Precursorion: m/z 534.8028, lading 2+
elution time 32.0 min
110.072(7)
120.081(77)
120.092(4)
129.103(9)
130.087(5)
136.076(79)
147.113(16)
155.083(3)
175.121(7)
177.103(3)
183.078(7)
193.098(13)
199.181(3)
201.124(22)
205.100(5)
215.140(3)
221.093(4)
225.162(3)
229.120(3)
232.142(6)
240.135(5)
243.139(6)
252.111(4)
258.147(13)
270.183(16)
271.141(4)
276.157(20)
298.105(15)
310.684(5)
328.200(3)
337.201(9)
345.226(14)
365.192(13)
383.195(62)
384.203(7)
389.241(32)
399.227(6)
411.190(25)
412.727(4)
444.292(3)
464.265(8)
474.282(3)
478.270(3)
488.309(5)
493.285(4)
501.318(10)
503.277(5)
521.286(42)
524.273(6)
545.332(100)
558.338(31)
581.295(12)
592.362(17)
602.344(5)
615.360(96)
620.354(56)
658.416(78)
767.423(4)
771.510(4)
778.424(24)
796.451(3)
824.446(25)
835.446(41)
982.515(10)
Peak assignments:
y1+	147.113
y2+	276.157
y3+	389.241
y4+	488.309
y5+	545.332
y6+	658.416
b2+	183.078
b3+	298.105
b4+	411.190
b5+	524.273
b6+	581.295
y1-H2O+	129.103
y1-NH3+	130.087
y2-H2O+	258.147
a2+	155.083
a4+	383.195
LGV internal	270.183
DILG internal	399.227
Best candidate: [Glu->pyro-Glu]-EADILGVIEK (0.75)
Precursor neutral mass: 1067.591 Da

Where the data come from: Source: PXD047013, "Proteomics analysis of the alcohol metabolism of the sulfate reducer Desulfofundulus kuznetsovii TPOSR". The sample comes from Desulfofundulus sp. TPOSR. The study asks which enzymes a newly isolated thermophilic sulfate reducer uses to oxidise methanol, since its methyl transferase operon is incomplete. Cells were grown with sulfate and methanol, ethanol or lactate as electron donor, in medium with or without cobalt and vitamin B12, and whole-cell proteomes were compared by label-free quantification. Experimental condition: strain: TPOSR (DSM 110707); genome: GCF_011393055.1; material: cells; treatment: lactate (20 mM) as electron donor; time: mid-exponential phase. Cleavage enzyme: trypsin. Tandem mass spectra were obtained on Orbitrap Exploris 480 by means of HCD fragmentation.